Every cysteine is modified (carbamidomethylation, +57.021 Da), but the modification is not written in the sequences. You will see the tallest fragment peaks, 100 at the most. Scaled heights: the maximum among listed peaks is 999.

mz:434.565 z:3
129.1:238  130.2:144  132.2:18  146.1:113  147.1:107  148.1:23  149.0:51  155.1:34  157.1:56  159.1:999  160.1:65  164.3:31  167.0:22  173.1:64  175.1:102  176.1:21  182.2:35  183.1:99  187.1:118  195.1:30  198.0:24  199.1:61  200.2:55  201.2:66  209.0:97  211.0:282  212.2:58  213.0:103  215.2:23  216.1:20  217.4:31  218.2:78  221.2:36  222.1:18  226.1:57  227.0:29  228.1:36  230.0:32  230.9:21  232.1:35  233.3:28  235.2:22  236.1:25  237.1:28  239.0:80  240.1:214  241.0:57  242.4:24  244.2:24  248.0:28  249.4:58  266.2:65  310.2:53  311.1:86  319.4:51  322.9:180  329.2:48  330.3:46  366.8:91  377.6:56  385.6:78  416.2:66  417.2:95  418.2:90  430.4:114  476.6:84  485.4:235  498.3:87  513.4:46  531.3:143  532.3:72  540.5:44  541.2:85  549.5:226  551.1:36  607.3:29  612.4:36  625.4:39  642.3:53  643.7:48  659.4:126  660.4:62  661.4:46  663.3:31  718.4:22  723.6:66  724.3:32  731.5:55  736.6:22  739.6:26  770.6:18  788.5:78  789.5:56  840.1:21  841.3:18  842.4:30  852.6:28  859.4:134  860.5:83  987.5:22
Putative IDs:
1. SVQQAEQIRDK	0.99
Molecular formula: C53H92N18O20
Theoretical neutral mass: 1300.6735 Da
Explained intensity: 37%
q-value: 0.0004
From protein: Trigger factor (tig, A0R199)
Position in protein: 275-285
Organism: Mycolicibacterium smegmatis
Residues whose order the peaks leave open: S1-V2, R9-D10
Assignments:
m/z 129.1: y1-H2O
m/z 147.1: y1
m/z 159.1: a2
m/z 187.1: b2
m/z 418.2: y3
m/z 430.4: y7^2
m/z 485.4: y8-H2O^2
m/z 531.3: y4
m/z 549.5: y9-H2O^2
m/z 659.4: y5
m/z 660.4: y5 M+1
m/z 788.5: y6
m/z 859.4: y7
m/z 860.5: y7 M+1
m/z 987.5: y8

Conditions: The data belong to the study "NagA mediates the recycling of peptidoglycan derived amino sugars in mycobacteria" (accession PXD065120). Organism: Mycolicibacterium smegmatis. The sample: material: whole cells; medium: Middlebrook 7H9; time: mid-exponential phase (OD600 0.8); genotype: nagA deletion mutant. Enzyme used for proteolysis: trypsin. The mass spectrometer was Orbitrap Fusion. Fragment tolerance: 0.5 m/z.